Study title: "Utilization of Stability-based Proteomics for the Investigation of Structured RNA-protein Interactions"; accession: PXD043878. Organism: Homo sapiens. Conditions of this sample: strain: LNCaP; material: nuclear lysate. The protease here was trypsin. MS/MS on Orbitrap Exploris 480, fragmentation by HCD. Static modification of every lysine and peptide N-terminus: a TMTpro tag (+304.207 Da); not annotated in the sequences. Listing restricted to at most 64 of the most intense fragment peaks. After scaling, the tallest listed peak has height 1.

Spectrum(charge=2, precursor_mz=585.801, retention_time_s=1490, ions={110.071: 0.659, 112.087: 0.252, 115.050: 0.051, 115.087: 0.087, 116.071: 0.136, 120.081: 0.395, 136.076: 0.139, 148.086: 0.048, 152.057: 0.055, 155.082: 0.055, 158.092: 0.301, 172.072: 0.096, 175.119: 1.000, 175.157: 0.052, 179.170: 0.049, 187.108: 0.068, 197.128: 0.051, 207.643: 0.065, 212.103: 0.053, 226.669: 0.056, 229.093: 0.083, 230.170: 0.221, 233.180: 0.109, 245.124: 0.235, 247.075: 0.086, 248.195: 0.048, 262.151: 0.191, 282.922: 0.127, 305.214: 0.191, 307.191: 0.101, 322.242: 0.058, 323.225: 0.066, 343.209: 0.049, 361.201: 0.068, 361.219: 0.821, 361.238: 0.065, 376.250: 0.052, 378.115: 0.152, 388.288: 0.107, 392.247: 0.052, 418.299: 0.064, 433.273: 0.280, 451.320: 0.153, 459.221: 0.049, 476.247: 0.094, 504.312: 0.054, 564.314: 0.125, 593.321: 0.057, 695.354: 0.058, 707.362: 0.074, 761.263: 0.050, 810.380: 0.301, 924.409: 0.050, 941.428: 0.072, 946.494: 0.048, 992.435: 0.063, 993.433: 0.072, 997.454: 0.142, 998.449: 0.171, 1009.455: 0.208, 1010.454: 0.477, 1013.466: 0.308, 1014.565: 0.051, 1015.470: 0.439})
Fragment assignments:
175.12 y1 +R
262.15 y2 +S
361.22 y3 +V
476.25 y4 +D
433.27 b1 +Q
564.31 b2 +M
695.35 b3 +M
810.38 b4 +D
158.09 y1-NH3
245.12 y2-NH3
343.21 y3-H2O
459.22 y4-NH3
378.12 internal-MMD
112.09 imm R-NH3
305.21 whole tag
Matches:
- QMMDVSR	99%
Modified residues: only the fixed ones | Calculated mass: 1169.5858 Da | Matched intensity: 41% | From protein: Transport and Golgi organization protein 1 homolog (MIA3, Q5JRA6) | Residues: 1453-1459